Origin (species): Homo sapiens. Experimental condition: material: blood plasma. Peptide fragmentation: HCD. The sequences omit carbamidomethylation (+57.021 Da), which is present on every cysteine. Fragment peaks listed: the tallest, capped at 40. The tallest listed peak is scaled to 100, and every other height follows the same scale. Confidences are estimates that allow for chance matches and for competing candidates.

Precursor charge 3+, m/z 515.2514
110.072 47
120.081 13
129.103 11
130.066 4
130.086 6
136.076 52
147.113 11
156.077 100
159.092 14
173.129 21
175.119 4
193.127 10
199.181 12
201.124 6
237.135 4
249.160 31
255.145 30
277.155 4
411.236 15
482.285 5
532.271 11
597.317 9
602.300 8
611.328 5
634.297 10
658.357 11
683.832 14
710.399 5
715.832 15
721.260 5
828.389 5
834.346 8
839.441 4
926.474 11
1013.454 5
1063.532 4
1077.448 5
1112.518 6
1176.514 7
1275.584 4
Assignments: y1 (156.077); y2 (255.145); y4 (411.236); y5 (597.317); y6 (710.399); y7 (839.441); y8 (926.474); y9 (1063.532); y9 2+ (532.271); y11 2+ (634.297); y12 2+ (715.832); b2 (277.155); b7 (834.346); y2-H2O (237.135); y11-CH4SO 2+ (602.300); y12-CH4SO 2+ (683.832); a2 (249.160); immonium H (110.072); immonium Y (136.076); immonium W (159.092)
Matches:
1) IYGM(+15.99)HSELWGVVH, 0.99
Theoretical neutral mass: 1542.7289 Da
Precursor mass error: +2.2 ppm
Bond coverage: 10 of 12
Source protein: Angiotensinogen (AGT, P01019)
Position in protein: 108-120
Precursor neutral mass: 1542.732 Da
Residues the ladder does not order: G3-M4, G10-V11